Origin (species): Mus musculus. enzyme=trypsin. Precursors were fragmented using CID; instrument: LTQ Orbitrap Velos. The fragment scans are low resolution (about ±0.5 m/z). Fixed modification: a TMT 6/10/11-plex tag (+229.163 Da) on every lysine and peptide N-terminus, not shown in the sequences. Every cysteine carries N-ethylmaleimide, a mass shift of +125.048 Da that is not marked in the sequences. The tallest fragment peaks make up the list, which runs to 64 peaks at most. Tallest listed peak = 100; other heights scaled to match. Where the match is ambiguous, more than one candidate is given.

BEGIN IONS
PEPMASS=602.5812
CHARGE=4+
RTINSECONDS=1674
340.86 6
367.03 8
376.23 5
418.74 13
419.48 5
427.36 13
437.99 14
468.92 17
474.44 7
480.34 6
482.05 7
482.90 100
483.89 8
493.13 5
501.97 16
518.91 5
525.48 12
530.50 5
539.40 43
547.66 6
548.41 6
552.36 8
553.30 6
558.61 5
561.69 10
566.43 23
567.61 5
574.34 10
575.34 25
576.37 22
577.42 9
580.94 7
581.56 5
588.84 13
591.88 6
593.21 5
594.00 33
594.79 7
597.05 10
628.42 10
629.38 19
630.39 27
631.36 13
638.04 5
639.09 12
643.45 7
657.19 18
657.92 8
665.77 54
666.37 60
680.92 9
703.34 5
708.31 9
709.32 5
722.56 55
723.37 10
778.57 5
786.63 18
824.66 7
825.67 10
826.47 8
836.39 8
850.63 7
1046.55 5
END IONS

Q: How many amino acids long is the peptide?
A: A total of 16 residues.

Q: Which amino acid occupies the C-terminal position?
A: Arginine (R)

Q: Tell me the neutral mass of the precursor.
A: Mass (neutral) 2406.296 Da, computed as (m/z − 1.00728) × 4.

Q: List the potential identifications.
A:
- HLCQQLQAEQAAAEKR	0.98

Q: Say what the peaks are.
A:
418.74 b4^2+
437.99 y6^2+
480.34 b2
482.90 b5^2+
501.97 y7^2+
539.40 b6^2+
566.43 y8^2+
639.09 b8^2+
665.77 y10^2+
703.34 b9^2+
708.31 b3
709.32 b3 isotope
722.56 y11^2+
786.63 y12^2+
836.39 b4
850.63 y13^2+

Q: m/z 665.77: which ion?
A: The peak at m/z 665.77 comes from y10^2+, that is, the last 10 residues (QAEQAAAEKR), charge 2+.

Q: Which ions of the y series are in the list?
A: y6, y7, y8, y10, y11, y12 and y13.